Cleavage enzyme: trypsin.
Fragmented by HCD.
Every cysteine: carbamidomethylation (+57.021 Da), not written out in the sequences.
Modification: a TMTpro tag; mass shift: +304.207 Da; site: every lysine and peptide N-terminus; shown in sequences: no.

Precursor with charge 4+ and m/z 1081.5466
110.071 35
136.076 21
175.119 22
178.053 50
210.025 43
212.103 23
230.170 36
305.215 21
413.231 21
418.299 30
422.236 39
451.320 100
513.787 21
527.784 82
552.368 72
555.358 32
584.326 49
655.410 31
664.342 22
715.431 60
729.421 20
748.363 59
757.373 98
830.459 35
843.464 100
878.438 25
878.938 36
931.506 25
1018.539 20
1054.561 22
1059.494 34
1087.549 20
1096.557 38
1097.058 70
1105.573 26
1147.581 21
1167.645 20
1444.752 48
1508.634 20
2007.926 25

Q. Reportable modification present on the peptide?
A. None.

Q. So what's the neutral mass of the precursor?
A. 4322.157 Da, obtained as 4 × (m/z − 1.00728).

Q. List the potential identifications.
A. LHSSNPNLCADIEFQTPPSHLTDPLESSTDYTK, near certain

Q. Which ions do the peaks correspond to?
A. 110.071: imm. H | 136.076: imm. Y | 212.103: int(NP) | 305.215: intact tag | 413.231: b5-H2O 2+ | 418.299: b1 | 422.236: b5 2+ | 451.320: y1 | 527.784: b7 2+ | 552.368: y2 | 555.358: b2 | 584.326: b8 2+ | 664.342: b9 2+ | 715.431: y3 | 729.421: b4 | 748.363: b11-H2O 2+ | 757.373: b11 2+ | 830.459: y4 | 843.464: b5 | 878.438: b13 2+ | 878.938: y13-NH3 2+ | 931.506: y5 | 1018.539: y6 | 1054.561: b7 | 1096.557: y17 2+ | 1097.058: y17 2+ isotope | 1105.573: y7 | 1167.645: b8 | 1444.752: y10

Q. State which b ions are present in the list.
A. b1, b2, b4, b5, b7, b8, b9, b11 and b13.